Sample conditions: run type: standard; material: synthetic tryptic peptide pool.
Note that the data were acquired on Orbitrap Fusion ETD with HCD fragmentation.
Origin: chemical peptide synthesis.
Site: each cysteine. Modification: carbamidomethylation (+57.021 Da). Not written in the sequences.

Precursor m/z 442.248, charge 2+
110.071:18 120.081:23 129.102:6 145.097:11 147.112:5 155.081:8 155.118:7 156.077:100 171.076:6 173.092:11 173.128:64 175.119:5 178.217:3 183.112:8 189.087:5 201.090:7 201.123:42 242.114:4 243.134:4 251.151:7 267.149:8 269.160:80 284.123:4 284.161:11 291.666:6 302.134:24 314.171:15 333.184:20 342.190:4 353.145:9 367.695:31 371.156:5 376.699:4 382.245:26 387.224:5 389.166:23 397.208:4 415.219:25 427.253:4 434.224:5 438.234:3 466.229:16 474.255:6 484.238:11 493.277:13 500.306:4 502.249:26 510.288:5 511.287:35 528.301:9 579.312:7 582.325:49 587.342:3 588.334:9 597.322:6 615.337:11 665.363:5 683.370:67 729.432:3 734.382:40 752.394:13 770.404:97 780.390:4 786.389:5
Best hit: ISTAEILH
Conf.: near certain
Mods: none; Monoisotopic mass: 882.4811 Da; Backbone bonds with an ion: 7 of 7; Neutral mass: 882.481 Da; Residues whose order the peaks leave open: none
Fragment matches: y1 at 156.077; y2 at 269.160; y3 at 382.245; y4 at 511.287; y5 at 582.325; y5²⁺ at 291.666; y6 at 683.370; y6²⁺ at 342.190; y7 at 770.404; b2 at 201.123; b5 at 502.249; b6 at 615.337; y2-H2O at 251.151; y4-H2O at 493.277; y6-H2O at 665.363; y6-H2O²⁺ at 333.184; y7-H2O at 752.394; y7-H2O²⁺ at 376.699; b2-H2O at 183.112; b3-H2O at 284.161; b5-H2O at 484.238; b6-H2O at 597.322; a2 at 173.128; a5 at 474.255; a6 at 587.342; internal TA-CO at 145.097; internal TA-H2O at 155.081; internal ST-H2O at 171.076; internal TA at 173.092; internal ST at 189.087; internal AE at 201.090; internal EI at 243.134; internal TAE-H2O at 284.123; internal TAE at 302.134; internal AEI at 314.171; internal STAE at 389.166; internal TAEI at 415.219; internal AEIL at 427.253; H immonium at 110.071